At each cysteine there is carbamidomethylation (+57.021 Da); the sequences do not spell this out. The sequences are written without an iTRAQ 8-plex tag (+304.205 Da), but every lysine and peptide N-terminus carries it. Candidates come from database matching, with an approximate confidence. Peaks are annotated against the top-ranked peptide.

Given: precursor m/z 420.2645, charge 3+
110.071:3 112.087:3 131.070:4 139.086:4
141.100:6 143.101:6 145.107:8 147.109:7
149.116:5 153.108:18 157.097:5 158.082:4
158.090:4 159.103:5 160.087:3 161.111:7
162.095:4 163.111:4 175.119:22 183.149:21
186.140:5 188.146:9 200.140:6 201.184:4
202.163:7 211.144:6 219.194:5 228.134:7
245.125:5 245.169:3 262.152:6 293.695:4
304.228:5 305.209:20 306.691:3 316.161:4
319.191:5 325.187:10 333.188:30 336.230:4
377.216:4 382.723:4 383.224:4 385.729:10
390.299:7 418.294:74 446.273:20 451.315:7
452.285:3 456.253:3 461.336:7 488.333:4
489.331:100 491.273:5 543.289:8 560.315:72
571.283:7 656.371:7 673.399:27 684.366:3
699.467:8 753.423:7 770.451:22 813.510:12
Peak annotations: [(112.087, "imm(R-NH3)"), (158.090, "y1-NH3"), (175.119, "y1"), (183.149, "internal PL-CO"), (200.140, "internal LN-CO"), (211.144, "internal PL"), (228.134, "internal LN"), (245.125, "y2-NH3"), (262.152, "y2"), (316.161, "y3-NH3"), (325.187, "internal PLN"), (333.188, "y3"), (377.216, "y7-NH3(2+)"), (385.729, "y7(2+)"), (390.299, "a1"), (418.294, "b1"), (446.273, "y4"), (461.336, "a2"), (489.331, "b2"), (543.289, "y5-NH3"), (560.315, "y5"), (656.371, "y6-NH3"), (673.399, "y6"), (699.467, "b4"), (753.423, "y7-NH3"), (770.451, "y7"), (813.510, "b5")]
Top candidate: LAPLNIASR, probability 99%
PTMs: only the fixed ones
Elemental formula: C49[13C]7H99N16[15N]O15
Monoisotopic mass: 1257.7712 Da
Bonds covered: 8 of 8
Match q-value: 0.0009
Source protein: Uncharacterized protein (PHATRDRAFT_38174, B7G553)
Residues: 466-474
Order not fixed by the main ion series: none

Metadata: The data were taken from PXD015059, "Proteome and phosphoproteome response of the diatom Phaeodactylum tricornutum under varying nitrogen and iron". The analysed material came from Phaeodactylum tricornutum. The sample: material: cells. Proteolysis: trypsin. Source instrument: LTQ Orbitrap Velos.